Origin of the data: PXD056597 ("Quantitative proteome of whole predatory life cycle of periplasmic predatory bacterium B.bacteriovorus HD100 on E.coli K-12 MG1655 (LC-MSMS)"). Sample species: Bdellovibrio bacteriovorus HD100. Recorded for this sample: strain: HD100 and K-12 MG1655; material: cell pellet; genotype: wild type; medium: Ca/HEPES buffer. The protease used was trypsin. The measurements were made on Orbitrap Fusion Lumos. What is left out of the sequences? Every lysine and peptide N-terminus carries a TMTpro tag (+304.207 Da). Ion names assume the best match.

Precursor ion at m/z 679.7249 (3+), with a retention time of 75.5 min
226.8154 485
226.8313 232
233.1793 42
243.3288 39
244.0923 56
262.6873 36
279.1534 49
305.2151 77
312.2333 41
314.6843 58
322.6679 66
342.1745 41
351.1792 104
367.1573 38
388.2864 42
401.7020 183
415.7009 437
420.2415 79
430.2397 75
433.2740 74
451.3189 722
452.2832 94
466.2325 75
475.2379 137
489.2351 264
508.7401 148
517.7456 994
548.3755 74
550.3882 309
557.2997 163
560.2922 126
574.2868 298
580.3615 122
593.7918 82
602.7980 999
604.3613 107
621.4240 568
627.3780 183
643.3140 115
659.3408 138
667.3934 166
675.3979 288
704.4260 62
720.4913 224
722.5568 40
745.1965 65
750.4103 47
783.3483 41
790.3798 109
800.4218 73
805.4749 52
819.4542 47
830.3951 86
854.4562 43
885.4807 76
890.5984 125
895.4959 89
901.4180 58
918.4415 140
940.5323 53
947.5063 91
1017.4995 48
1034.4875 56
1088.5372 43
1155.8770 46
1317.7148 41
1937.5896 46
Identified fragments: b2²⁺ = 279.1534, whole tag = 305.2151, b3²⁺ = 322.6679, b4-H2O²⁺ = 342.1745, b4²⁺ = 351.1792, b5²⁺ = 415.7009, b1 = 420.2415, y1 = 451.3189, b6²⁺ = 489.2351, b7-H2O²⁺ = 508.7401, b7²⁺ = 517.7456, y2 = 550.3882, b2 = 557.2997, b8²⁺ = 574.2868, b9-H2O²⁺ = 593.7918, b9²⁺ = 602.7980, y3 = 621.4240, b10²⁺ = 659.3408, y4 = 720.4913, b5 = 830.3951, y6 = 890.5984, b7 = 1034.4875
Candidates, best first:
1. DHSGEFGLGLVAVK: 0.99
Precursor error: -1.1 ppm
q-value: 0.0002
Organism: Bdellovibrio bacteriovorus
Probably co-isolated: LGEAM(+15.99)QAVQFGNPAER (3+), giving b3 = 604.3613, y6 = 643.3140, b4 = 675.3979, y7 = 790.3798, y8 = 918.4415